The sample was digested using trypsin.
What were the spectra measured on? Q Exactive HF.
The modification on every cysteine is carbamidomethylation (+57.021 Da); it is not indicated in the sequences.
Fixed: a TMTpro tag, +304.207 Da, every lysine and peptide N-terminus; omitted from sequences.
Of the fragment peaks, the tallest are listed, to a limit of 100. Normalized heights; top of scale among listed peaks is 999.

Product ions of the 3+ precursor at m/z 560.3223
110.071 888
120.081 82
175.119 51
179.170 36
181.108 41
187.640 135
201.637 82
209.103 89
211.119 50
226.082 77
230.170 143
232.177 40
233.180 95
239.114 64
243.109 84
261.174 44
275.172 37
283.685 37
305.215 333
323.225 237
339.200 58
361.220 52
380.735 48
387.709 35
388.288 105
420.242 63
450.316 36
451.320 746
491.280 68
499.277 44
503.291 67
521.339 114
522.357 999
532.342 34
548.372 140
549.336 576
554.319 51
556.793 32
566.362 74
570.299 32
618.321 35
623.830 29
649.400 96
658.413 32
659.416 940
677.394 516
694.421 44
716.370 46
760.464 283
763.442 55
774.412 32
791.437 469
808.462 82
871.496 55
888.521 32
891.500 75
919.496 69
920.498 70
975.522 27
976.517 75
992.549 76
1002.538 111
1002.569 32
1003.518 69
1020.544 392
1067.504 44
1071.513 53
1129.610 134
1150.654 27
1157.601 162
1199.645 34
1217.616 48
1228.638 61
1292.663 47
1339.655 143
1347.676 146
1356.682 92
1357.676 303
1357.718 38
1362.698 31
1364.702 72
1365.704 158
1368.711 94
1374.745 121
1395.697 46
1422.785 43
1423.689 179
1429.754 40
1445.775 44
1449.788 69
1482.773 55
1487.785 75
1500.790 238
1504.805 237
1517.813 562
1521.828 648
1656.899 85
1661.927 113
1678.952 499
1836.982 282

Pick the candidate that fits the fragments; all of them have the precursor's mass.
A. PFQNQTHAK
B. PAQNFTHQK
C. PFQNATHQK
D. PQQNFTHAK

A (PFQNQTHAK). Per candidate, the matched b and y ions number 14 for A, 2 for B, 7 for C and 9 for D.

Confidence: near certain, 99%
Peak labels: 110.07 = imm(H) | 120.08 = imm(F) | 181.11 = int(HA-CO) | 209.10 = int(HA) | 211.12 = int(TH-CO) | 239.11 = int(TH) | 243.11 = int(QN) | 305.22 = intact tag | 380.74 = y_4^2 | 451.32 = y_1 | 521.34 = a_2 | 522.36 = y_2 | 549.34 = b_2 | 554.32 = precursor-H2O^3 | 570.30 = b_7-H2O^2 | 649.40 = a_3 | 659.42 = y_3 | 677.39 = b_3 | 760.46 = y_4 | 763.44 = a_4 | 774.41 = b_4-NH3 | 791.44 = b_4 | 871.50 = y_5-NH3 | 888.52 = y_5 | 891.50 = a_5 | 919.50 = b_5 | 920.50 = b_5 isotope | 992.55 = a_6 | 1002.54 = b_6-H2O | 1002.57 = y_6 | 1003.52 = b_6-NH3 | 1020.54 = b_6 | 1129.61 = a_7 | 1157.60 = b_7 | 1228.64 = b_8 | 1678.95 = precursor